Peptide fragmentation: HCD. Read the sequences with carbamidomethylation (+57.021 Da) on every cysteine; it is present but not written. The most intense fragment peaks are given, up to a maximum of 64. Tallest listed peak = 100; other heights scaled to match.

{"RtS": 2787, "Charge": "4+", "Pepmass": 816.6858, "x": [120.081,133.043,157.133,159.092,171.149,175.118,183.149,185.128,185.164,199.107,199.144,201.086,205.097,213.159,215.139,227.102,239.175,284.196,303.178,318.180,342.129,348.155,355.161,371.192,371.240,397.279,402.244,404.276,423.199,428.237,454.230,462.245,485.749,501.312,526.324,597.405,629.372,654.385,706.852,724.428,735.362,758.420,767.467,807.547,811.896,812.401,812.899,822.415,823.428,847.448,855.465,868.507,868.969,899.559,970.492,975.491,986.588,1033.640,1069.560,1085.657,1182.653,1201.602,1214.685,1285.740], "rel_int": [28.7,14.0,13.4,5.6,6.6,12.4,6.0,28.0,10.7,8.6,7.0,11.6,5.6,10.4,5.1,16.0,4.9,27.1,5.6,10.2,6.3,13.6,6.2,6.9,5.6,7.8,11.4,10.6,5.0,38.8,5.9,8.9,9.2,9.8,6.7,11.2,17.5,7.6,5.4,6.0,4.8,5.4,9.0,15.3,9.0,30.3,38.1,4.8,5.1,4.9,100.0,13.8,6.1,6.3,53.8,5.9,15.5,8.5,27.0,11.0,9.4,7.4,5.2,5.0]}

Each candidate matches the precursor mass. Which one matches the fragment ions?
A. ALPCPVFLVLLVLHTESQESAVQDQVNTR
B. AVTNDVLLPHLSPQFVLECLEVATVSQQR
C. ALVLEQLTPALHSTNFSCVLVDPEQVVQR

ALVLEQLTPALHSTNFSCVLVDPEQVVQR (C). How many b and y ions does each candidate match? 2 for A, 2 for B and 19 for C.

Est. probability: 99%
Matched peaks:
y7	855.47
y8	970.49
y7^2+	428.24
F immonium	120.08
b2	185.13
b3	284.20
y9	1069.56
y5	629.37
internal PE	227.10
C(cam) immonium	133.04
b8	868.51
a2	157.13
y1	175.12
y3	402.24
internal LV-CO	185.16
internal LV	213.16
y4	501.31
y10	1182.65
y8^2+	485.75
b7	767.47
internal TP	199.11
b4	397.28
b6	654.39
internal VV	199.14
y6-NH3^2+	371.19
b5	526.32
internal VV-CO	171.15
internal DPE	342.13
internal PEQ	355.16
internal PEQV	454.23
y2	303.18
y6	758.42
internal LT	215.14
Likely co-fragmented peptide: GFIYPMLPGGPGGPGAEDVAVWTR, 3+, precursor 815.41. Ions: b2 205.10, b3 318.18, y3 462.25, b7 822.42, y8 975.49